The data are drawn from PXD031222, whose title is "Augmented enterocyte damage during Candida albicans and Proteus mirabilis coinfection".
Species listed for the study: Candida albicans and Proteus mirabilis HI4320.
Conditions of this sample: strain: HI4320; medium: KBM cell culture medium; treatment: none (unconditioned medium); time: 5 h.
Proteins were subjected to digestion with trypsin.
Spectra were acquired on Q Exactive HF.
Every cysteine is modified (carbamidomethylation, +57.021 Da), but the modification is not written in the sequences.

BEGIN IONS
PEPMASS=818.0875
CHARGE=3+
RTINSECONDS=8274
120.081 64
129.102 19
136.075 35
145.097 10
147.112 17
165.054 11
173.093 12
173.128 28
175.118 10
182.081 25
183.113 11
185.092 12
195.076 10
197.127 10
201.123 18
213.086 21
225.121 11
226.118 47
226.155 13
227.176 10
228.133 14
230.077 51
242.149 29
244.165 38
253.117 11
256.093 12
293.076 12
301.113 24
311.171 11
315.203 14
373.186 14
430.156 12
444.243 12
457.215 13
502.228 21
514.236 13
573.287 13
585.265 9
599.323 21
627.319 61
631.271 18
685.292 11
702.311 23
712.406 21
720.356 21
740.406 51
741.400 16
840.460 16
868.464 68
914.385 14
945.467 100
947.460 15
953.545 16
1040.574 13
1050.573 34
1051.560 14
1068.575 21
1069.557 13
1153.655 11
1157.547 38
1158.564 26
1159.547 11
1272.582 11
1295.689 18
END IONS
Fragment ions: [(147.112, "y1"), (244.165, "y2"), (315.203, "y3"), (444.243, "y4"), (573.287, "y5"), (720.356, "y6"), (945.467, "y8"), (1157.547, "y10"), (457.215, "b4"), (514.236, "b5"), (627.319, "b6"), (740.406, "b7"), (868.464, "b8"), (1068.575, "b10"), (129.102, "y1-H2O"), (226.155, "y2-H2O"), (1050.573, "b10-H2O"), (1051.560, "b10-NH3"), (599.323, "a6"), (712.406, "a7"), (173.128, "int. LS-CO"), (183.113, "int. LS-H2O"), (185.092, "int. PD-CO"), (201.123, "int. LS"), (213.086, "int. PD"), (226.118, "int. PQ"), (227.176, "int. IL"), (228.133, "int. LN"), (242.149, "int. LQ"), (301.113, "int. NEG"), (373.186, "int. PQF"), (502.228, "int. PQFE"), (585.265, "int. PDPQF"), (631.271, "int. PQFEE"), (702.311, "int. PQFEEA"), (120.081, "imm. F")]
Proposed peptide: GRNEGILQLSLNPDPQFEEAPK
Est. probability: 99%
PTMs: none | Elemental formula: C107H170N30O36 | Calculated mass: 2451.2394 Da | Error: +0.5 ppm | Share of listed intensity explained: 69% | Cleavages seen: 14 of 21 | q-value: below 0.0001 | From protein: Transcription accessory protein (tex, B4EZJ1) | Residues: 228-249 | Species: Proteus mirabilis | Order not shown by the fragments: G1-E4, L9-S10, L11-N12, P13-D14, P15-Q16